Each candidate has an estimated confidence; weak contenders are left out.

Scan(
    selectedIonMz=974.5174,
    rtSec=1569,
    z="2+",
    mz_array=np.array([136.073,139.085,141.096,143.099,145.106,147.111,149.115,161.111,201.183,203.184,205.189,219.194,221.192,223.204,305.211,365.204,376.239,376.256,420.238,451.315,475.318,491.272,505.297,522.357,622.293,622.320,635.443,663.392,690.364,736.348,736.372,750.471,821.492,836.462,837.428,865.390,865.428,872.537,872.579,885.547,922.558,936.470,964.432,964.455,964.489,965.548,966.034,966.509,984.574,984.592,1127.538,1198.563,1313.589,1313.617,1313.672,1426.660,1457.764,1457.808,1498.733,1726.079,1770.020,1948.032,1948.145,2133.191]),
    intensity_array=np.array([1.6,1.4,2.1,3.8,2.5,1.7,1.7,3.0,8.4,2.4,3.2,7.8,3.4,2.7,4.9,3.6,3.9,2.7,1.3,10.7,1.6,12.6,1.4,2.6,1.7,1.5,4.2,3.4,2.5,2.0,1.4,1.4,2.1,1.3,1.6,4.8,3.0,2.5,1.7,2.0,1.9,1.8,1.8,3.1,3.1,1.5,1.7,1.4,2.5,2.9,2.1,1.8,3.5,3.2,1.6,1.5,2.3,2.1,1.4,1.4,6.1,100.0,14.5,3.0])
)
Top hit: (+304.21)-ADMNEVYADLAK(+304.21)
How sure: near certain, 99%
Alternatives: none in contention
Mods: an iTRAQ 8-plex tag on the N-terminus and an iTRAQ 8-plex tag on K12 | Molecular formula: C71[13C]14H138N20[15N]2O27S | Theoretical neutral mass: 1947.0233 Da | Precursor mass error: -1.6 ppm | Share of listed intensity explained: 24% | Bond coverage: 11 of 11 | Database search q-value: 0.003
Peaks accounted for: 451.315 is y1+; 522.357 is y2+; 635.443 is y3+; 750.471 is y4+; 821.492 is y5+; 984.574 is y6+; 1457.764 is y10+; 376.256 is b1+; 491.272 is b2+; 622.320 is b3+; 736.348 is b4+; 865.390 is b5+; 964.455 is b6+; 1127.538 is b7+; 1198.563 is b8+; 1313.589 is b9+; 1426.660 is b10+; 936.470 is a6+; 136.073 is imm(Y); 305.211 is intact tag

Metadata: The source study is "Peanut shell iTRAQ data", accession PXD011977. This sample is of Arachis hypogaea origin. The sample: run type: fraction series; material: shell; extract: high-pH reversed-phase peptide fraction; itraq channels: mixed treatment conditions. Protease: trypsin. MS used: TripleTOF 5600.